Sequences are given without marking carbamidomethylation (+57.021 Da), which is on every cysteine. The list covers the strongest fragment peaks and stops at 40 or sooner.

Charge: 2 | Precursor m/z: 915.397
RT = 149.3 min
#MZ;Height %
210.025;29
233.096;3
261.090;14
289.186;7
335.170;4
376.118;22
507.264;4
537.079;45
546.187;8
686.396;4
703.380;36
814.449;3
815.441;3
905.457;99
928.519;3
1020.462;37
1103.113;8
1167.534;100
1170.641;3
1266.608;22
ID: MEDSTVFSDDPVSMAAK (prob. 99%)
PTMs: none
Formula: C76H120N18O30S2
Explained intensity: 56%
Bond coverage: 8 of 16
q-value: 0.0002
Organism: Pseudomonas putida
Measured neutral mass: 1828.779 Da
Residues whose order the peaks leave open: M1-E2, S4-T5, S8-D10, P11-V12, S13-M14, A15-K17
What each peak is: a2 233.096, b2 261.090, y3 289.186, b3 376.118, y5 507.264, b5-H2O 546.187, y7 703.380, y10 1020.462, y11 1167.534, y12 1266.608

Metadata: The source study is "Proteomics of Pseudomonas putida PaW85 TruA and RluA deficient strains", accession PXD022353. Organism: Pseudomonas putida KT2440. Experimental condition: strain: PaW85 (KT2440 isogenic); material: whole cells; genotype: truA deletion; medium: M9 glucose + casamino acids; time: mid-log phase. The proteins had been digested by trypsin. For these measurements the instrument was LTQ Orbitrap XL.